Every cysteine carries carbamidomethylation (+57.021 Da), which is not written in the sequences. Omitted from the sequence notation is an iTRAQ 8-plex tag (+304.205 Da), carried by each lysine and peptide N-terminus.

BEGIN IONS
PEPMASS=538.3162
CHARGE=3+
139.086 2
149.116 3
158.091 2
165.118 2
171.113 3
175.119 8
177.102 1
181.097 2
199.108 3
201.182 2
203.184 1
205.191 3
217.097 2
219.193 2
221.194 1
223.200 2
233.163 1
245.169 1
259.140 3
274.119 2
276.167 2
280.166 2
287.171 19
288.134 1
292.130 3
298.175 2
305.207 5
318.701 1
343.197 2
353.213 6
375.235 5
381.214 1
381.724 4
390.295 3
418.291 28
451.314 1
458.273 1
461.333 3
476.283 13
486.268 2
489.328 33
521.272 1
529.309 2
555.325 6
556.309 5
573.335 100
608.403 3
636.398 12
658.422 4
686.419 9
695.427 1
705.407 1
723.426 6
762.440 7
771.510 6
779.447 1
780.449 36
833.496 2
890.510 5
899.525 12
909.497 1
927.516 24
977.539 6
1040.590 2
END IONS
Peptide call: LAFSGFIPTVTR - 99%
Molecular formula: C69[13C]7H121N18[15N]O19
Monoisotopic mass: 1611.9291 Da
Precursor mass error: -1.5 ppm
Bonds covered: 11 of 11
Neutral mass: 1611.927 Da
Order not fixed by the main ion series: none
Explained peaks:
* 158.091 = y(1)-NH3
* 171.113 = internal-PT-CO
* 175.119 = y(1)
* 181.097 = internal-PT-H2O
* 199.108 = internal-PT
* 259.140 = y(2)-NH3
* 274.119 = internal-FSG-H2O
* 276.167 = y(2)
* 280.166 = internal-PTV-H2O
* 287.171 = y(5)^2
* 292.130 = internal-FSG
* 298.175 = internal-PTV
* 375.235 = y(3)
* 390.295 = a(1)
* 418.291 = b(1)
* 458.273 = y(4)-H2O
* 461.333 = a(2)
* 476.283 = y(4)
* 489.328 = b(2)
* 555.325 = y(5)-H2O
* 556.309 = y(5)-NH3
* 573.335 = y(5)
* 608.403 = a(3)
* 636.398 = b(3)
* 686.419 = y(6)
* 723.426 = b(4)
* 762.440 = b(5)-H2O
* 780.449 = b(5)
* 833.496 = y(7)
* 890.510 = y(8)
* 899.525 = a(6)
* 909.497 = b(6)-H2O
* 927.516 = b(6)
* 977.539 = y(9)
* 1040.590 = b(7)

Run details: The sample was sourced from Phaeodactylum tricornutum. Experimental condition: material: cells. Proteolysis: trypsin. Analysis was carried out on LTQ Orbitrap Velos.